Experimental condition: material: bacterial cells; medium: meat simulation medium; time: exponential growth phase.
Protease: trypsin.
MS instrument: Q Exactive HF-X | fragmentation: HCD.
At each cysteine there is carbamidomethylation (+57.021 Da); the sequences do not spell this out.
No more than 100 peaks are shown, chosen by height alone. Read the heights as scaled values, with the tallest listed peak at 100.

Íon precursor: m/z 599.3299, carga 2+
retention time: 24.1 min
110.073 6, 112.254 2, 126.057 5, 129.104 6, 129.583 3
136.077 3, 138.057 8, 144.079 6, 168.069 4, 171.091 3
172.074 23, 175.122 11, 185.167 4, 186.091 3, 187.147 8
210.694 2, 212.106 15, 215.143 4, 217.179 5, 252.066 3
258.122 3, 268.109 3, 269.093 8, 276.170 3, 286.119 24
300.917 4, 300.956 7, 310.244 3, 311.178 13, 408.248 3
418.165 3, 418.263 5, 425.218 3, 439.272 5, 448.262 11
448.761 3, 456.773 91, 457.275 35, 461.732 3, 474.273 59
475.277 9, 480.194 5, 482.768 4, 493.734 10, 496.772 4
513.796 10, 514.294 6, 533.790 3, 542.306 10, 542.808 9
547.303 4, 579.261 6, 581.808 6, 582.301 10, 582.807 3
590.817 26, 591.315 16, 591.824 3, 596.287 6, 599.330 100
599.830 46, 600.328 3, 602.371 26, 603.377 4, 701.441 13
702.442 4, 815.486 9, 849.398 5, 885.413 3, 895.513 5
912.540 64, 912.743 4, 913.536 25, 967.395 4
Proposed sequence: NGNPNVKPTTR 99%
Modified residues: none | Calculated mass: 1196.6262 Da | Cleavages seen: 9 of 10 | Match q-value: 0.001 | Neutral mass: 1196.645 Da | Termini: one end was not made by the enzyme | Residues whose order the peaks leave open: P8-T9
Fragment matches: 144.079 a2; 172.074 b2; 175.122 y1; 212.106 int NP; 258.122 a3; 268.109 b3-H2O; 269.093 b3-NH3; 276.170 y2; 286.119 b3; 311.178 int PNV; 408.248 y7++; 425.218 int NPNV; 439.272 int PNVK; 448.262 y8-NH3++; 448.761 y8-NH3++ isotope; 456.773 y8++; 457.275 y8++ isotope; 474.273 y4; 475.277 y4 isotope; 480.194 b5-NH3; 513.796 y9++; 514.294 y9++ isotope; 533.790 y10-NH3++; 542.306 y10++; 542.808 y10++ isotope; 579.261 b6-NH3; 590.817 parent-NH3++; 591.315 parent-NH3++ isotope; 596.287 b6; 599.330 parent++; 599.830 parent++ isotope; 600.328 parent++ 2nd isotope; 602.371 y5; 603.377 y5 isotope; 701.441 y6; 702.442 y6 isotope; 815.486 y7; 895.513 y8-NH3; 912.540 y8; 913.536 y8 isotope